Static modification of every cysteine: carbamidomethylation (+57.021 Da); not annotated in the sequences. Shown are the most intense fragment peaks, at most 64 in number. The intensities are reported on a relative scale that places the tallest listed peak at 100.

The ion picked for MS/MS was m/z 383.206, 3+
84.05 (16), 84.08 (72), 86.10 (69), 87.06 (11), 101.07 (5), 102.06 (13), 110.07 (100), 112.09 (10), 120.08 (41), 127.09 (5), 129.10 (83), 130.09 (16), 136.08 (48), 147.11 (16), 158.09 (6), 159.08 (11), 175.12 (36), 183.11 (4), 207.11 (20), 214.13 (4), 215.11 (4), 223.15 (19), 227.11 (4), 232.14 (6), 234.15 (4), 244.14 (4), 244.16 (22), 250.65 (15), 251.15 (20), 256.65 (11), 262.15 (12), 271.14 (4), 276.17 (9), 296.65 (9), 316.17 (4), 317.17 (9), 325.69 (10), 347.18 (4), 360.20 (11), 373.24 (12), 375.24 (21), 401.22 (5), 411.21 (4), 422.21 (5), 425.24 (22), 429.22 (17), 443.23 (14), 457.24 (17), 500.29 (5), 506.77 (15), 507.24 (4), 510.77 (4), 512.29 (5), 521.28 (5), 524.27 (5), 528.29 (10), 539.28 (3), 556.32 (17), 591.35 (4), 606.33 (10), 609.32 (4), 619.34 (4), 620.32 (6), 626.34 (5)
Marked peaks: y1 = 175.12, y2 = 232.14, y3 = 360.20, y4 = 507.24, y5 = 620.32, b2 = 214.13, b4 = 429.22, b4++ = 215.11, b5 = 528.29, y1-NH3 = 158.09, y4-CH4SO = 443.23, y5-CH4SO = 556.32, b4-H2O = 411.21, a4 = 401.22, a5 = 500.29, Imm-Q-NH3 = 84.05, Imm-L/I = 86.10, Imm-N = 87.06, Imm-Q = 101.07, Imm-R-NH3 = 112.09
Peptide candidates: {"GRNTVLM[+15.9949]QGR": "99%"}
PTMs: oxidation on M7 | Elemental formula: C45H82N18O15S | Bond coverage: 7 of 9 | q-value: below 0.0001 | Organism: Dreissena polymorpha | Observed mass: 1146.596 Da

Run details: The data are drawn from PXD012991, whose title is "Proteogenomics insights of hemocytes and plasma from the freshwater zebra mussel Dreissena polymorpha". In terms of species, the sample is from Dreissena polymorpha. The protease used was trypsin. Note that the instrument was Q Exactive.